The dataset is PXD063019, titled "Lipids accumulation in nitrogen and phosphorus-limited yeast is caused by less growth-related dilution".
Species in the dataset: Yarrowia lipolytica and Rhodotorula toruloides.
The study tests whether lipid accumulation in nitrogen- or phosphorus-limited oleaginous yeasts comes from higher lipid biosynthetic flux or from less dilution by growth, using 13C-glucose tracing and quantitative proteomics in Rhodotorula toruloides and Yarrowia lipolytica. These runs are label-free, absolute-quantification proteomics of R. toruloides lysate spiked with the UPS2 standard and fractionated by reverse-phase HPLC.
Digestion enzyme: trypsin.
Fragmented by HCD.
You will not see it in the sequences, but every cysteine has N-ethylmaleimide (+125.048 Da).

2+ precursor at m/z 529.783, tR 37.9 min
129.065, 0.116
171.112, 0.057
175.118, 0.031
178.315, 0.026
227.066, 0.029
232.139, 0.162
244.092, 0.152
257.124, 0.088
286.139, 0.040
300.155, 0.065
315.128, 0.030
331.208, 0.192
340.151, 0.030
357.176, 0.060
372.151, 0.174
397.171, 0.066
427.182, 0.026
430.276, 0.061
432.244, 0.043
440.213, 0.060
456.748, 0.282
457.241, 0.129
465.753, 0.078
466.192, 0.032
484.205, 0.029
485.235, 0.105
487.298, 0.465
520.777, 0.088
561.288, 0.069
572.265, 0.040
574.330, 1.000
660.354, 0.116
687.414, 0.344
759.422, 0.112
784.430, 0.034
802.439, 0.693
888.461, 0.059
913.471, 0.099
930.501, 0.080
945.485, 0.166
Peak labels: y1 175.118; y2 232.139; y3 331.208; y4 430.276; y5 487.298; y6 574.330; y7 687.414; y8 802.439; y9 930.501; y9^2 465.753; b2 129.065; b3 257.124; b4 372.151; b5 485.235; b6 572.265; y8-H2O 784.430; y9-NH3 913.471; y9-H2O^2 456.748; y9-NH3^2 457.241; p-H2O^2 520.777; int. QD 244.092; int. AQD 315.128; int. QDL 357.176
Match: GAQDLSGVVGR
Posterior probability: 99%
Competing matches: -
Theoretical neutral mass: 1057.5516 Da
Intensity explained: 81%
Cleavages seen: 9 of 10
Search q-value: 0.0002
Order taken from the database: G1-A2